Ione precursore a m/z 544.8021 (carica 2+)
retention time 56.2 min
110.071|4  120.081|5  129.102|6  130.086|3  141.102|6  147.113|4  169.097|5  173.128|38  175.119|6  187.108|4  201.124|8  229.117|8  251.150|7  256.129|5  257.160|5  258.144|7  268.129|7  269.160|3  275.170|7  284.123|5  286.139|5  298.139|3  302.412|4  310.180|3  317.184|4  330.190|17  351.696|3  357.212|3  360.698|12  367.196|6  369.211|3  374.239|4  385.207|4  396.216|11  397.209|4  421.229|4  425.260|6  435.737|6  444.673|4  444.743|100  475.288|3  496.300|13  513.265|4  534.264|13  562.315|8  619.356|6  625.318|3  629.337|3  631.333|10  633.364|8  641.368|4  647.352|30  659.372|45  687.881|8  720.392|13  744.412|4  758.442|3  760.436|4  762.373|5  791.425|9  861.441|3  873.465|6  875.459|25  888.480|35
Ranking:
* SLPASHAHLR, probability 0.99
Chemical formula: C47H77N17O13
Theoretical neutral mass: 1087.5887 Da
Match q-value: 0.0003
From protein: Alpha-2-macroglobulin (A2M, P01023)
Position in protein: 577-586
Species: Homo sapiens
Observed mass: 1087.590 Da
Cleavage: one end was not made by the enzyme
Stretches of unproven order: S1-L2, H8-L9
Identified fragments: 175.119 -> y1, 425.260 -> y3, 496.300 -> y4, 633.364 -> y5, 317.184 -> y5(2+), 720.392 -> y6, 360.698 -> y6(2+), 791.425 -> y7, 396.216 -> y7(2+), 888.480 -> y8, 444.743 -> y8(2+), 201.124 -> b2, 369.211 -> b4, 351.696 -> y6-H2O(2+), 435.737 -> y8-H2O(2+), 173.128 -> a2, 141.102 -> internal-PA-CO, 169.097 -> internal-PA, 251.150 -> internal-HL, 256.129 -> internal-PAS, 110.071 -> immonium H

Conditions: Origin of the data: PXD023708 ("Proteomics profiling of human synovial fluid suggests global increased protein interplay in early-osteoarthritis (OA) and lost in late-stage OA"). The specimen is from Homo sapiens. Sample details: material: synovial fluid; clinical group: knee osteoarthritis. Proteins were subjected to digestion with trypsin. Fragmentation by HCD; spectra measured on Q Exactive HF-X.